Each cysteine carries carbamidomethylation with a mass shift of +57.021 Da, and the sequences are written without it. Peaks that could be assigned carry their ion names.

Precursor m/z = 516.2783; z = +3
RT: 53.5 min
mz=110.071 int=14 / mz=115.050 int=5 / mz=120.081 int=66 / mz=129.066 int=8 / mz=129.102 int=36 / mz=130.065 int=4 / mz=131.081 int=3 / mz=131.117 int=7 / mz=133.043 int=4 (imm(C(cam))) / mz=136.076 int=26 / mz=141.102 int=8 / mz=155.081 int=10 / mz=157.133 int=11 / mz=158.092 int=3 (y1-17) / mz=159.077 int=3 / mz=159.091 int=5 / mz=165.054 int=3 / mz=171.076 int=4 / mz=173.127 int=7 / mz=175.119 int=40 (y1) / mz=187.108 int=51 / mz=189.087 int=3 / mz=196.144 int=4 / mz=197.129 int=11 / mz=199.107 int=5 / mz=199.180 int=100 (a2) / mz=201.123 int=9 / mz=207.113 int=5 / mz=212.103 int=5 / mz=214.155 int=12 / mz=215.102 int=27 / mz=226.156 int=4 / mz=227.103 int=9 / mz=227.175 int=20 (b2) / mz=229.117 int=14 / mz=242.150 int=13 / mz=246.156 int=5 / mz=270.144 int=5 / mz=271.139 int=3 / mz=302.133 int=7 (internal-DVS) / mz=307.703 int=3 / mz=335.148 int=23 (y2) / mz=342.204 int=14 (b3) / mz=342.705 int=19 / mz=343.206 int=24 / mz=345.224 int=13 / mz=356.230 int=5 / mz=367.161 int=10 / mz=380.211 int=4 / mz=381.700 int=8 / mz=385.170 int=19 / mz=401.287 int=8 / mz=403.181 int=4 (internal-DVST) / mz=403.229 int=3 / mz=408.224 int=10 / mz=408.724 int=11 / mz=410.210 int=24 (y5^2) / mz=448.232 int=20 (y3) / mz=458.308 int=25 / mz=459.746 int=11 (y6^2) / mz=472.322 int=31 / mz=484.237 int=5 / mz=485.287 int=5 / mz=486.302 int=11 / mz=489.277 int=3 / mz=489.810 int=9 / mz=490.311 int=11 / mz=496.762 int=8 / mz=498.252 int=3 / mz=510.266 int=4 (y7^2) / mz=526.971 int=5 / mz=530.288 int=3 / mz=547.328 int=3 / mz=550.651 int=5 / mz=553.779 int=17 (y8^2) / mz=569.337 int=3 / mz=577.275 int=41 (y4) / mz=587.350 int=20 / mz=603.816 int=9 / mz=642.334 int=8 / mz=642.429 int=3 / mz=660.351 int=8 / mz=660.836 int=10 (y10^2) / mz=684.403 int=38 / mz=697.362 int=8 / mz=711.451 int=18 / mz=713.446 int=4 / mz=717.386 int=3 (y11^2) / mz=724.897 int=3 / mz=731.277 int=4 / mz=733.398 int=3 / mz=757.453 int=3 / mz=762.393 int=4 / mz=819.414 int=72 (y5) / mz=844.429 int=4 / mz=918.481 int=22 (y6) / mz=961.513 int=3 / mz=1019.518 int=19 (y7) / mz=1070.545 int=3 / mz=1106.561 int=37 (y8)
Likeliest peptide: IIDVSTVK(gg)ELCR
Certainty: near certain, 99%
Modifications: a diglycine remnant of ubiquitin on K8; Calculated monoisotopic mass: 1545.8185 Da; Mass error: -3.5 ppm; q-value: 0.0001; Taxon: Mus musculus; Observed mass: 1545.813 Da

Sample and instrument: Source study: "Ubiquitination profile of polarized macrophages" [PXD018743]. Taxon: Mus musculus. Conditions of this sample: material: macrophages; treatment: interleukin-4; extract: K-ε-GG ubiquitin remnant peptide enrichment. The proteins had been digested by trypsin. Spectra from Q Exactive, fragmentation method HCD.